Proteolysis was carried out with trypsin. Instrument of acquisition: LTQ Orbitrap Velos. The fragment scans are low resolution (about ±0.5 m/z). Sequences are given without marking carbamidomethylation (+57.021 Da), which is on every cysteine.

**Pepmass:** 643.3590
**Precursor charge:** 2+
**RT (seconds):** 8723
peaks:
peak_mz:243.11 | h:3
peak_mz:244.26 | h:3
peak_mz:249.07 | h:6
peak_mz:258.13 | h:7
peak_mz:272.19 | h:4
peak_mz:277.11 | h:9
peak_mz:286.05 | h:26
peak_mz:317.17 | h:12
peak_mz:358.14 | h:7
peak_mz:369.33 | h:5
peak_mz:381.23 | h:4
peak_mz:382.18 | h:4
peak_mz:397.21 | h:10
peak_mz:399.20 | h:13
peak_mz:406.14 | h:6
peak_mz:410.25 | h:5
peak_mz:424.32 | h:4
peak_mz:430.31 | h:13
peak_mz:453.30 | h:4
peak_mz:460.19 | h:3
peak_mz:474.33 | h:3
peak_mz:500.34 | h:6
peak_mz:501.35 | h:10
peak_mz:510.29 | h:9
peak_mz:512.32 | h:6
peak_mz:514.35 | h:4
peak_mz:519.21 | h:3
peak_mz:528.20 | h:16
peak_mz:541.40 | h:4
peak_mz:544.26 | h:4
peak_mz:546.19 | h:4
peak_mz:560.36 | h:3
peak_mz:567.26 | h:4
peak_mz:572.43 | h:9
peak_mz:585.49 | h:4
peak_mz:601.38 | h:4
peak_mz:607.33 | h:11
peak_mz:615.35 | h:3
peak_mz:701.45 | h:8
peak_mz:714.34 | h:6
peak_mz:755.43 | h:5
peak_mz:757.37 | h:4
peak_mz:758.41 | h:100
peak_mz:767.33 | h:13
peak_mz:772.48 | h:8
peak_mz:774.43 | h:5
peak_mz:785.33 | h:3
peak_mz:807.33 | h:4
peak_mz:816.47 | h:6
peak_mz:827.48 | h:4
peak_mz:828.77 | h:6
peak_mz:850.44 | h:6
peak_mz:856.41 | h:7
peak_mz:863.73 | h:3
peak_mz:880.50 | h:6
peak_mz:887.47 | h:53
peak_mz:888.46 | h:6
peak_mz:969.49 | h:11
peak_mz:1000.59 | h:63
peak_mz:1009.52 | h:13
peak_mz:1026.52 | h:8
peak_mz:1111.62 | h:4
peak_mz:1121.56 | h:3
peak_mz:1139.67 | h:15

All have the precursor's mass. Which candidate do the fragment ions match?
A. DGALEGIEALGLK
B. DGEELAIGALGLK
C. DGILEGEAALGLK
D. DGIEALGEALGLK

Result: C, DGILEGEAALGLK.

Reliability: near certain
Marked peaks: y2-17 = 243.11, a3 = 258.13, b3 = 286.05, y3 = 317.17, b4-18 = 381.23, b4 = 399.20, y4 = 430.31, a5 = 500.34, y5 = 501.35, b5-18 = 510.29, b5 = 528.20, b6-18 = 567.26, y6 = 572.43, y7 = 701.45, b7 = 714.34, a8 = 757.37, y8 = 758.41, b8-18 = 767.33, b8 = 785.33, b9 = 856.41, y9 = 887.47, y9 M+1 = 888.46, b10 = 969.49, y10 = 1000.59, b11-17 = 1009.52, b11 = 1026.52, a12 = 1111.62, b12-18 = 1121.56, b12 = 1139.67